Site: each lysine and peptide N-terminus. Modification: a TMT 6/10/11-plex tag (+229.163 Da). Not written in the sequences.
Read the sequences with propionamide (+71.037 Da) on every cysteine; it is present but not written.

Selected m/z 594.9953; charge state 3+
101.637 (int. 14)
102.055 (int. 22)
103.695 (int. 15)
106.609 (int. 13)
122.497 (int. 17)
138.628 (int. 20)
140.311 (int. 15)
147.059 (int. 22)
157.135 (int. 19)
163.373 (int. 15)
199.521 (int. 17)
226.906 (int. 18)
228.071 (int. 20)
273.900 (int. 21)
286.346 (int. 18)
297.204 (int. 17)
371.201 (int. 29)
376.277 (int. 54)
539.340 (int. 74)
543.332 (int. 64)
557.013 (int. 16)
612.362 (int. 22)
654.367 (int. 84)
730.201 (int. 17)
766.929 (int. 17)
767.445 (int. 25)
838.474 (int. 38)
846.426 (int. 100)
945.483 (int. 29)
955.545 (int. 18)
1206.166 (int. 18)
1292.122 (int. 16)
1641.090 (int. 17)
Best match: EAICEVALDYK [near certain]
Chemical formula: C74[13C]8H133N15[15N]2O24S
Intensity explained: 53%
Bonds covered: 7 of 10
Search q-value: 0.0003
Protein match: Spectrin beta chain, non-erythrocytic 1 (Sptbn1, Q62261)
Ions assigned: 102.06: imm. E, 376.28: y1, 539.34: y2, 543.33: b3, 654.37: y3, 767.45: y4, 838.47: y5, 846.43: b5, 945.48: b6

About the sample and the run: The sample under study is from Mus musculus. The digest was prepared with trypsin. MS instrument: LTQ Orbitrap Velos. Where isotope peaks gave a fragment's charge, it was converted to its singly charged m/z.